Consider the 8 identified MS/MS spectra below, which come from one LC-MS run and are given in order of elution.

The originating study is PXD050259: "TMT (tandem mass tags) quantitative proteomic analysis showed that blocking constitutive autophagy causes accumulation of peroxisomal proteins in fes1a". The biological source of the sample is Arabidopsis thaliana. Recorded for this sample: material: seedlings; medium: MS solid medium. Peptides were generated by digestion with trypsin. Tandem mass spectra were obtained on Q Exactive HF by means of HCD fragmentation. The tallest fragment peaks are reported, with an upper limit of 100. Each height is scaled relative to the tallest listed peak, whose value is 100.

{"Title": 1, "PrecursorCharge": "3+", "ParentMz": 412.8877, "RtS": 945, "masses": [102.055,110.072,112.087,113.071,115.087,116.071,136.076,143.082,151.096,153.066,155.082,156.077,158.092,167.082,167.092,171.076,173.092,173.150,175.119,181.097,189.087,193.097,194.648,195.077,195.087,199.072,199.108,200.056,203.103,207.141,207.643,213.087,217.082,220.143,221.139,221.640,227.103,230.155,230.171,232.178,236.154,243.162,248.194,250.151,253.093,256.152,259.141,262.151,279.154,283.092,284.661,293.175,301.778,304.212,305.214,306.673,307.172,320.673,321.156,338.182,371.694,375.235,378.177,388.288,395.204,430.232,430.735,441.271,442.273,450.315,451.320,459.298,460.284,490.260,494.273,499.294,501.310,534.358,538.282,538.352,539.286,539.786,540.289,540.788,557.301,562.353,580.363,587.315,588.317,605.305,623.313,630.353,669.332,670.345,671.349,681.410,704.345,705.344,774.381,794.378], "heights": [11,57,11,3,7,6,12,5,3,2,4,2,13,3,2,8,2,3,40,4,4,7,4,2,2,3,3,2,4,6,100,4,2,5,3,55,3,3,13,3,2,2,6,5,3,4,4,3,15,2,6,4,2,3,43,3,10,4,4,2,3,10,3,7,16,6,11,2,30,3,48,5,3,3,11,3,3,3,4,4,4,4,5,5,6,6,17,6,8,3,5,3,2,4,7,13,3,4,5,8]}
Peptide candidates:
- [TMTpro]-HGNEVGYR isolated at M+1 | secure
Modifications: a TMTpro tag on the N-terminus
Identified fragments: 110.072: imm. H | 221.640: b1++ | 305.214: cleaved tag | 175.119: y1 | 442.273: b1 | 395.204: y3 | 158.092: y1-NH3 | 136.076: imm. Y | 112.087: imm. R-NH3 | 494.273: y4 | 102.055: imm. E | 307.172: b3++ | 794.378: y7 | 250.151: b2++ | 623.313: y5 | 321.156: y2-NH3 | 371.694: b4++ | 378.177: y3-NH3 | 605.305: y5-H2O | 499.294: b2 | 338.182: y2

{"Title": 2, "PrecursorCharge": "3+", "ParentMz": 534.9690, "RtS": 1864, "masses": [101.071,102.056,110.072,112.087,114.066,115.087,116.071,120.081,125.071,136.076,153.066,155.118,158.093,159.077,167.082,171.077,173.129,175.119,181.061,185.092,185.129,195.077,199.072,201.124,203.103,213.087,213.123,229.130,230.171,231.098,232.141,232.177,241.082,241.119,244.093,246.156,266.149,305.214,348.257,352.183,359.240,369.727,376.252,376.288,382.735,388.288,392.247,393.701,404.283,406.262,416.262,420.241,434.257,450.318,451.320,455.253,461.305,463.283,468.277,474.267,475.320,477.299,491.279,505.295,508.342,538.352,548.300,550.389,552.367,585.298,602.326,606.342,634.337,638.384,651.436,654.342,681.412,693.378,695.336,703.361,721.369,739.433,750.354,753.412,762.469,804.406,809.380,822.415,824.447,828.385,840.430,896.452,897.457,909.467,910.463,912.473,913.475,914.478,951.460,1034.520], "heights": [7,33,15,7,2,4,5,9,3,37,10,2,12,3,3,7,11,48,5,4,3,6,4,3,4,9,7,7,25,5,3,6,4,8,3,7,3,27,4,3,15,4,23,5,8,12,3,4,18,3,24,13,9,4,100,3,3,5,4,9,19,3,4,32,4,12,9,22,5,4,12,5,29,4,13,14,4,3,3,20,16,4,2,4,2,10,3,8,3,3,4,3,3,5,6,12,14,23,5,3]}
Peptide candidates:
- [TMTpro]-AEESTETVK[TMTpro] isolated at M+1 | secure
Modifications: a TMTpro tag on the N-terminus and a TMTpro tag on K9
Identified fragments: 451.320: y1 | 102.056: imm. E | 505.295: b2 | 634.337: b3 | 305.214: cleaved tag | 376.252: b1 | 550.389: y2 | 703.361: b4-H2O | 721.369: b4 | 651.436: y3 | 804.406: b5-H2O | 822.415: b5 | 606.342: a3 | 951.460: b6 | 348.257: a1 | 693.378: a4 | 477.299: a2 | 762.469: y4-H2O

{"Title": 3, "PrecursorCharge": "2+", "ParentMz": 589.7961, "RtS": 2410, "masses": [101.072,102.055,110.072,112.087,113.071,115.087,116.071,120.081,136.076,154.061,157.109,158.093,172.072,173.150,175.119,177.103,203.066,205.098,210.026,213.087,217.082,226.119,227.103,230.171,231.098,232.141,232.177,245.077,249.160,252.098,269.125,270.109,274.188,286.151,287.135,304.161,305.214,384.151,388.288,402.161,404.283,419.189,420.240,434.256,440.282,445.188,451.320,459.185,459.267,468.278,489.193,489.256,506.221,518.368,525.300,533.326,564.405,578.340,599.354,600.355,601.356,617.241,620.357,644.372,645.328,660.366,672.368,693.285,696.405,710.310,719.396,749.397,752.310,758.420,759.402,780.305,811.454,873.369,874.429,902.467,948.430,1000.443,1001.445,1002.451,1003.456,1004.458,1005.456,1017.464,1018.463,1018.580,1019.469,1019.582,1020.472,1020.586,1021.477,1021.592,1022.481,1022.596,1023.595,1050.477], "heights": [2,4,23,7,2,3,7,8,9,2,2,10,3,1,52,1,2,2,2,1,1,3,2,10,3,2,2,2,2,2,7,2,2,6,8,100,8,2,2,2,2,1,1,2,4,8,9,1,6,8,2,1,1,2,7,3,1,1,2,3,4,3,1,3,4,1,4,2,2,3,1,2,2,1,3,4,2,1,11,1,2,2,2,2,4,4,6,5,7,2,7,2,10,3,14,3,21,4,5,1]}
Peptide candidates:
- [TMTpro]-YGFSDER isolated at M+1 | secure
Modifications: a TMTpro tag on the N-terminus
Identified fragments: 304.161: y2 | 175.119: y1 | 874.429: b5 | 158.093: y1-NH3 | 136.076: imm. Y | 305.214: cleaved tag | 468.278: b1 | 287.135: y2-NH3 | 120.081: imm. F | 112.087: imm. R-NH3 | 525.300: b2 | 286.151: y2-H2O | 102.055: imm. E | 440.282: a1 | 672.368: b3 | 710.310: y6 | 644.372: a3 | 759.402: b4 | 402.161: y3-NH3 | 693.285: y6-NH3 | 245.077: internal DE | 203.066: internal SD | 157.109: y1-H2O | 205.098: internal GF | 489.193: y4-NH3 | 419.189: y3 | 506.221: y4 | 177.103: internal GF-CO | 217.082: internal DE-CO

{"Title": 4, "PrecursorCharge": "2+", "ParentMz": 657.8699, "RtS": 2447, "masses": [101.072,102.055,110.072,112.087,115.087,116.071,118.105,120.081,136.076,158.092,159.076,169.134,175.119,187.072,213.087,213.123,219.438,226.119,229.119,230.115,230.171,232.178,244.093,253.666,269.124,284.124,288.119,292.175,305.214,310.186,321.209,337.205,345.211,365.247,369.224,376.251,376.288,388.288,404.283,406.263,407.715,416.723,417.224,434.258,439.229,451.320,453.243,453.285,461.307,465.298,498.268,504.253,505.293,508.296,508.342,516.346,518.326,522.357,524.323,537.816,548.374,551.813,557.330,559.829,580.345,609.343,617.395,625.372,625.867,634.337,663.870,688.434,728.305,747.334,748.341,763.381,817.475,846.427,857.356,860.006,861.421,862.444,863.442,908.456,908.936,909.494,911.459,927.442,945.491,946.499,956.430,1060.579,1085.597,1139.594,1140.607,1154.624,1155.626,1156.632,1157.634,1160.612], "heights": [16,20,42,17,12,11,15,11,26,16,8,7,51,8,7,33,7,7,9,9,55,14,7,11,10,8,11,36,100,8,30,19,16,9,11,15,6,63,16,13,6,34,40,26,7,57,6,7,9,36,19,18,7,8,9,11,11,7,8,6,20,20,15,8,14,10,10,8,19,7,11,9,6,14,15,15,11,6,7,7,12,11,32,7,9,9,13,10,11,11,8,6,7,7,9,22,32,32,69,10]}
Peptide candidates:
- [TMTpro]-VNVAEERPP | probable
Modifications: a TMTpro tag on the N-terminus
Error: -0.9 ppm
Identified fragments: 305.214: cleaved tag | 213.123: y2 | 102.055: imm. E | 551.813: b7++ | 498.268: y4 | 112.087: imm. R-NH3 | 404.283: b1 | 911.459: y8 | 817.475: b5 | 518.326: b2 | 116.071: y1 | 369.224: y3 | 617.395: b3 | 688.434: b4 | 1085.597: b7-NH3 | 376.288: a1

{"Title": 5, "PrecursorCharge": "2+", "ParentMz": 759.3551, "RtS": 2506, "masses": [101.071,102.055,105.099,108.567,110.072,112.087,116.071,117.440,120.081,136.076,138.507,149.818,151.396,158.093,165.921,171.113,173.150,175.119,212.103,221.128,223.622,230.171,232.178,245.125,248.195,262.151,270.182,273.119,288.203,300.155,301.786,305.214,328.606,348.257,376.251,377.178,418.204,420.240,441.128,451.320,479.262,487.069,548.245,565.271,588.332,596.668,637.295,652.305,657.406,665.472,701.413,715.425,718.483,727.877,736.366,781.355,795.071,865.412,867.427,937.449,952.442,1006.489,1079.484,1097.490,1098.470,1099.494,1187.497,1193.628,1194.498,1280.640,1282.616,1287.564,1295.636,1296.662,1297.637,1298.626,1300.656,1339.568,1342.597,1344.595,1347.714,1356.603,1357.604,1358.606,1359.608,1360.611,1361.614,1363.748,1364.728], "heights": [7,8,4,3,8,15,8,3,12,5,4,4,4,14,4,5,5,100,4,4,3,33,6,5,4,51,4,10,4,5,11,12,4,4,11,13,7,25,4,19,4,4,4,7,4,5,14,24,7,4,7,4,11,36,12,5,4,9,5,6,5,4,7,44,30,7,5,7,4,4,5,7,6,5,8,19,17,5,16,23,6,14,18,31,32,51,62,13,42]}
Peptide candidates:
- [TMTpro]-DC[Carbamidomethyl]GVESFGADR isolated at M+1 | secure
Modifications: a TMTpro tag on the N-terminus and carbamidomethylation on C2
Identified fragments: 175.119: y1 | 1097.490: y10 | 420.240: b1 | 652.305: y6 | 1342.597: b10 | 112.087: imm. R-NH3 | 637.295: b3 | 158.093: y1-NH3 | 305.214: cleaved tag | 120.081: imm. F | 736.366: b4 | 273.119: y2-NH3 | 865.412: b5 | 102.055: imm. E | 418.204: y4 | 565.271: y5 | 1099.494: b7 | 937.449: y9 | 952.442: b6 | 781.355: y7 | 548.245: y5-NH3

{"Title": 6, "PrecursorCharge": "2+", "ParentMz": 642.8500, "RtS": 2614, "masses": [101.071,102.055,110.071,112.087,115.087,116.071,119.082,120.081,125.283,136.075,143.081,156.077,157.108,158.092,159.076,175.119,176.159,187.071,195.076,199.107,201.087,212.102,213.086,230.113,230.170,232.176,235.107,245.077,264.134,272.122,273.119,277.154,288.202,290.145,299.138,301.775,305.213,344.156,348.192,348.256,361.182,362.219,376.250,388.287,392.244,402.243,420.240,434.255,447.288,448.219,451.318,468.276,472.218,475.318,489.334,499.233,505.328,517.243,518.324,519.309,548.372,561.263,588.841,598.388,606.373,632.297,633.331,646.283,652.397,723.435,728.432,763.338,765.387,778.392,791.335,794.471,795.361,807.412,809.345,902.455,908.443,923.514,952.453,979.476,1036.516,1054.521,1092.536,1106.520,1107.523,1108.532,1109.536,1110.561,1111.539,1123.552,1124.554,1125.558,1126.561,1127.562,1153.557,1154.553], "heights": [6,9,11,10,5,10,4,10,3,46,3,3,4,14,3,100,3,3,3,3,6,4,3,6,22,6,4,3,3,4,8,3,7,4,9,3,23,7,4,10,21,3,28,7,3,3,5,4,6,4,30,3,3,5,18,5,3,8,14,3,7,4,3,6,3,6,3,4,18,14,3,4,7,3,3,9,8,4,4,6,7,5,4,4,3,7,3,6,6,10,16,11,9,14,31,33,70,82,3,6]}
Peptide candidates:
- [TMTpro]-ALYAAEADR isolated at M+1 | secure
Modifications: a TMTpro tag on the N-terminus
Identified fragments: 175.119: y1 | 136.075: imm. Y | 376.250: b1 | 305.213: cleaved tag | 361.182: y3 | 489.334: b2 | 652.397: b3 | 723.435: b4 | 158.092: y1-NH3 | 348.256: a1 | 112.087: imm. R-NH3 | 102.055: imm. E | 794.471: b5 | 273.119: y2-NH3 | 795.361: y7 | 908.443: y8 | 344.156: y3-NH3 | 632.297: y6 | 923.514: b6 | 290.145: y2 | 561.263: y5 | 272.122: internal AAE | 348.192: internal LYA | 157.108: y1-H2O | 472.218: y4-H2O

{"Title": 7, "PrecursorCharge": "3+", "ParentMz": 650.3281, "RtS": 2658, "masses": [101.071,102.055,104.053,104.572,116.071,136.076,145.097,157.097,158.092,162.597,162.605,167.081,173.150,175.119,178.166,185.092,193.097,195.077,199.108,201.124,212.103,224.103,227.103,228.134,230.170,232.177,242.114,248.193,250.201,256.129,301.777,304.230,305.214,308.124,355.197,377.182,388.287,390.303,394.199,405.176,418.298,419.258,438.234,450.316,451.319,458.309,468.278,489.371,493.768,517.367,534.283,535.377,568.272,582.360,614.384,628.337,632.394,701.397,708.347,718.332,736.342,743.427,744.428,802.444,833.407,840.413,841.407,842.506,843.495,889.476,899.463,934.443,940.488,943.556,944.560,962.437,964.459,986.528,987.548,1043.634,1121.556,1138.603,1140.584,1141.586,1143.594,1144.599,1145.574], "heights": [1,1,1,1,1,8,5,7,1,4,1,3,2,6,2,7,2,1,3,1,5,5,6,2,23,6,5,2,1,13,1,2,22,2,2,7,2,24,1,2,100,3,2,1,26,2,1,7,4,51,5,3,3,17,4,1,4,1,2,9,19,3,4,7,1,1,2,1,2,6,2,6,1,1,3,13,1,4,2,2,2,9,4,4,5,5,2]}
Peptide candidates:
- [TMTpro]-NDDSPEPSGYMK[TMTpro] isolated at M+1 | secure
Modifications: a TMTpro tag on the N-terminus and a TMTpro tag on K12
Identified fragments: 451.319: y1 | 305.214: cleaved tag | 736.342: b4 | 582.360: y2 | 962.437: b6 | 718.332: b4-H2O | 136.076: imm. Y | 802.444: y4 | 889.476: y5 | 934.443: a6 | 242.114: internal PSG | 534.283: b2 | 224.103: internal PSG-H2O | 986.528: y6 | 493.768: y6++ | 419.258: b1 | 708.347: a4 | 405.176: internal PSGY | 308.124: internal SGY | 104.053: imm. M | 102.055: imm. E

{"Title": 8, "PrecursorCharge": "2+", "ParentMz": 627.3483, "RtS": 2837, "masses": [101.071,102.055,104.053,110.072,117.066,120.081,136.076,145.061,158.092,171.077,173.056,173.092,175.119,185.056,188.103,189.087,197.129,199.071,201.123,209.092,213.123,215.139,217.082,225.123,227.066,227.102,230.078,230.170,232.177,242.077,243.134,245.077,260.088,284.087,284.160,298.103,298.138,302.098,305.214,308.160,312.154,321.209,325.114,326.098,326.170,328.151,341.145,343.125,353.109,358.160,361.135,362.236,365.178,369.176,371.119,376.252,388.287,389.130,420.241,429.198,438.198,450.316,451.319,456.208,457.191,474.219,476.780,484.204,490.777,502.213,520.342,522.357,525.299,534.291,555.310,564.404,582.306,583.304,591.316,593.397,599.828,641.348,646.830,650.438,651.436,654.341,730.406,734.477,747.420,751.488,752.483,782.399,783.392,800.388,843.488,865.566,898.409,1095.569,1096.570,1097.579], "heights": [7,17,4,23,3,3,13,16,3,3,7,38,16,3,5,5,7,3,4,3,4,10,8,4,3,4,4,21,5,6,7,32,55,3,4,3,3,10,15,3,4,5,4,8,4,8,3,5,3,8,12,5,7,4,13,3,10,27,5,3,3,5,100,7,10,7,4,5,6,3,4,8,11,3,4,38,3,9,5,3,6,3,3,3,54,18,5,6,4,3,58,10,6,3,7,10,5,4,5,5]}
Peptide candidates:
- SGDELTSLK[TMTpro] | secure
Modifications: a TMTpro tag on K9
Error: -1.2 ppm
Identified fragments: 451.319: y1 | 752.483: y4 | 260.088: b3 | 651.436: y3 | 564.404: y2 | 245.077: internal DE | 389.130: b4 | 102.055: imm. E | 145.061: b2 | 305.214: cleaved tag | 371.119: b4-H2O | 361.135: a4 | 215.139: internal LT | 302.098: internal GDE | 865.566: y5 | 358.160: internal DEL | 217.082: internal DE-CO | 197.129: internal LT-H2O | 243.134: internal EL | 173.056: internal GD | 474.219: a5 | 242.077: b3-H2O | 734.477: y4-H2O | 484.204: b5-H2O | 189.087: internal TS | 225.123: internal EL-H2O | 201.123: internal SL | 284.087: internal GDE-H2O | 502.213: b5 | 171.077: internal TS-H2O | 227.066: internal DE-H2O | 117.066: a2